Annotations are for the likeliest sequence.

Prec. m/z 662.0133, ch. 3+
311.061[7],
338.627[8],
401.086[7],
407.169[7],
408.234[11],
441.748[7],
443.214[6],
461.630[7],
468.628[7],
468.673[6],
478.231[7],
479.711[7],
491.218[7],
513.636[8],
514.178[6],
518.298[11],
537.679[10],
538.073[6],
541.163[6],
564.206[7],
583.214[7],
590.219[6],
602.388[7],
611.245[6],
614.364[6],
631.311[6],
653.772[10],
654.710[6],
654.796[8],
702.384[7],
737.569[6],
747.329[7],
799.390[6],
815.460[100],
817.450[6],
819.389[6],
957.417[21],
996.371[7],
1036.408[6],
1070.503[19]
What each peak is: y(7) = 815.460 | b(10) = 957.417 | b(11) = 1070.503 | y(4) = 518.298 | y(7)^2 = 408.234 | b(7) = 631.311 | y(5)-NH3 = 614.364
Suggested sequence: GASGTKEDPNLVPSITNKR - 0.90
Molecular formula: C83H142N26O30 | Calculated mass: 1983.0385 Da | Error: -10.3 ppm | Bonds covered: 5 of 18 | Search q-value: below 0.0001 | Neutral mass: 1983.018 Da

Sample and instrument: Sample conditions: organism: Macaca fascicularis; material: sperm. Enzyme used for proteolysis: trypsin. Acquisition was done on timsTOF Pro.